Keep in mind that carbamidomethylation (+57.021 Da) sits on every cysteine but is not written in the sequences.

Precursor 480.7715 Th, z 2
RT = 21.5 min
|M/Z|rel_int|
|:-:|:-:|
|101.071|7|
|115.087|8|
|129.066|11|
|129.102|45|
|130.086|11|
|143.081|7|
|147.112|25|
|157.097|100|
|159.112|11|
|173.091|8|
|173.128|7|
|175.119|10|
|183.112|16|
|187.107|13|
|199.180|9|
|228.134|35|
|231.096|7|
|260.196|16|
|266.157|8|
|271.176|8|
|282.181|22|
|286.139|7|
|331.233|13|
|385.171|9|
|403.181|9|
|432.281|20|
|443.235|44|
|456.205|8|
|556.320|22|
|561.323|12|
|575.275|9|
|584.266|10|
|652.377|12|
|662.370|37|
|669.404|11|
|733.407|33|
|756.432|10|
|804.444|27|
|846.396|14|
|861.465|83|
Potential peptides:
1) VGAATETALK	firm
Modified residues: none
Theoretical neutral mass: 959.5288 Da
Error: -0.3 ppm
Bonds covered: 9 of 9
Residues the ladder does not order: none
Peak labels:
101.071: int. GA-CO
115.087: int. AA-CO
129.066: int. GA
129.102: a2
130.086: y1-NH3
143.081: int. AA
147.112: y1
157.097: b2
173.091: int. AT
228.134: b3
231.096: int. TE
260.196: y2
331.233: y3
403.181: int. ATET
432.281: y4
561.323: y5
662.370: y6
733.407: y7
804.444: y8
861.465: y9

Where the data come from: Recorded for this sample: organism: Mycobacterium smegmatis; material: cell lysate immunoprecipitate; treatment: anti-FLAG pull-down; time: 12 h growth. The proteins underwent trypsin digestion. Fragment spectra were generated by HCD and measured on orbitrap.